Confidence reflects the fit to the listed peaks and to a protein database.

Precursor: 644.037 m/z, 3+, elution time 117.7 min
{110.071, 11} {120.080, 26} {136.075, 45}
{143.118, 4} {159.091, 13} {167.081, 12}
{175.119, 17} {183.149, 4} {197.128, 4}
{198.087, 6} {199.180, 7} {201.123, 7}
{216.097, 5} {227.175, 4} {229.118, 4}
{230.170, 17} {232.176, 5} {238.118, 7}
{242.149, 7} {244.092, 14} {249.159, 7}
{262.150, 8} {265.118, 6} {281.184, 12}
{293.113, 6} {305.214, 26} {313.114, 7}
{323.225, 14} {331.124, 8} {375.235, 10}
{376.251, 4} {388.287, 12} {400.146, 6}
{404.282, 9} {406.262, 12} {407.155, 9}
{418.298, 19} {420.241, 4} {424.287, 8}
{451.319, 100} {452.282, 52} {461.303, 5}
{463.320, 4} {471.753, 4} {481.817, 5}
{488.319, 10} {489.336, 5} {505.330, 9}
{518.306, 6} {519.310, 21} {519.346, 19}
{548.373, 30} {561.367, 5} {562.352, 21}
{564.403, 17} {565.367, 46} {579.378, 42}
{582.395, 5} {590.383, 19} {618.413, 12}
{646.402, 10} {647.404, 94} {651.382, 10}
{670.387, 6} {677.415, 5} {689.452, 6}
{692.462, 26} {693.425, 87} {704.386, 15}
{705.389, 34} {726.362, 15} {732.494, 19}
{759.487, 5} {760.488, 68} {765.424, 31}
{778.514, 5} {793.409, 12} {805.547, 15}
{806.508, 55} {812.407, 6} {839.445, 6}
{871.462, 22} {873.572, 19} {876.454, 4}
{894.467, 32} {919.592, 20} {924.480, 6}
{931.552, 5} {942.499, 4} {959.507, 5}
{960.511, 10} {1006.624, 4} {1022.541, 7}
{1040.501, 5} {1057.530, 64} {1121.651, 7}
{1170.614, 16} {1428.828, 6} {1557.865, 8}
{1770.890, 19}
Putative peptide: (tmtpro)-TIAGIIYENYLLSR
Probability: 0.99
PTMs: a TMTpro tag on the N-terminus; Molecular formula: C83[13C]7H145N19[15N]2O25; Theoretical neutral mass: 1929.0896 Da; Matched intensity: 33%; Backbone bonds with an ion: 13 of 13; Source protein: Protein strawberry notch homolog 1 (Sbno1, Q689Z5); Location: 328-341; Taxon: Mus musculus; Neutral mass: 1929.089 Da; Stretches of unproven order: none
Annotated peaks: 175.119 y1, 262.150 y2, 375.235 y3, 488.319 y4, 651.382 y5, 765.424 y6, 894.467 y7, 1057.530 y8, 1170.614 y9, 406.262 b1, 519.346 b2, 590.383 b3, 647.404 b4, 760.488 b5, 873.572 b6, 876.454 y7-H2O, 1040.501 y8-NH3, 732.494 a5, 242.149 internal IAG, 407.155 internal YEN, 136.075 imm. Y, 305.214 whole tag
Apparently also in the isolation window: (tmtpro)-FIQLLSDQSDQSVLIQK(tmtpro) [z=4] - 451.319 y1, 565.367 b2, 579.378 y2, 692.462 y3, 693.425 b3, 805.547 y4, 806.508 b4, 919.592 b5, 1006.624 b6, 1121.651 b7

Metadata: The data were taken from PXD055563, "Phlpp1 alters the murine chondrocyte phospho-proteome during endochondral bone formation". Sample species: Mus musculus. Recorded for this sample: material: chondrocytes; extract: total protein (unenriched); fraction: 05. Protein digestion was performed with trypsin. The peptides were measured on Orbitrap Fusion Lumos.